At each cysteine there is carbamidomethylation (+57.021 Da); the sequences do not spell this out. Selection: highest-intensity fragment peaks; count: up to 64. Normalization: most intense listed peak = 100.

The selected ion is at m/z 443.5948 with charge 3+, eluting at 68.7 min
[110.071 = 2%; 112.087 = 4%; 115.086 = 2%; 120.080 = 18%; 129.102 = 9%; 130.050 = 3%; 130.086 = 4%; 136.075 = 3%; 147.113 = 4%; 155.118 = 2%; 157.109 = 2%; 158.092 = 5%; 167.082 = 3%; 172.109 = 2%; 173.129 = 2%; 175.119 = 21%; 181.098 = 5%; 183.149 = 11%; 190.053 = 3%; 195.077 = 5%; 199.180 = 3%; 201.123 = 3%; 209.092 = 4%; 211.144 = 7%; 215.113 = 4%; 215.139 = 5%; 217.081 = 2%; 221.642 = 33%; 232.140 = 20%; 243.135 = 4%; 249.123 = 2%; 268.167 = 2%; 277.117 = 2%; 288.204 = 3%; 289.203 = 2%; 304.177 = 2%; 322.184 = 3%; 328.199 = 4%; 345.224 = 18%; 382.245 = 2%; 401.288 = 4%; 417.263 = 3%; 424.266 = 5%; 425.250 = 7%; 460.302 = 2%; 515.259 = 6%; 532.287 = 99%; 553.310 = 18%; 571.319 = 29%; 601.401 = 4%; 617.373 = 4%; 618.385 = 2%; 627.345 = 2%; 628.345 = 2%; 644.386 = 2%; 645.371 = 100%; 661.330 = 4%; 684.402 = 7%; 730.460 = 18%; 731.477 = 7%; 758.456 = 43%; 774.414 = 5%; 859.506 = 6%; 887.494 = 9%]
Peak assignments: 175.119 y1; 232.140 y2; 345.224 y3; 221.642 y4++; 571.319 y5; 684.402 y6; 304.177 b2; 417.263 b3; 532.287 b4; 645.371 b5; 758.456 b6; 887.494 b7; 157.109 y1-H2O; 158.092 y1-NH3; 215.113 y2-NH3; 328.199 y3-NH3; 424.266 y4-H2O; 425.250 y4-NH3; 553.310 y5-H2O; 515.259 b4-NH3; 628.345 b5-NH3; 617.373 a5; 730.460 a6; 859.506 a7; 183.149 internal PL-CO; 211.144 internal PL; 215.139 internal LE-CO; 243.135 internal LE; 268.167 internal PLG; 112.087 immonium R-NH3; 120.080 immonium F
Leading candidate: RFLDLLEPLGR, probability 99%
Modified residues: none; Error: +1.0 ppm; Matched intensity: 83%; Bond coverage: 9 of 10; Residues whose order the peaks leave open: R1-F2

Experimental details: The study covers Homo sapiens and Mus musculus. Experimental condition: strain: C57BL/6; material: cerebellum; genotype: wild type; extract: whole tissue lysate (8 M urea); method: Orbitrap Exploris 480. The sample was digested using trypsin. Fragmented using HCD.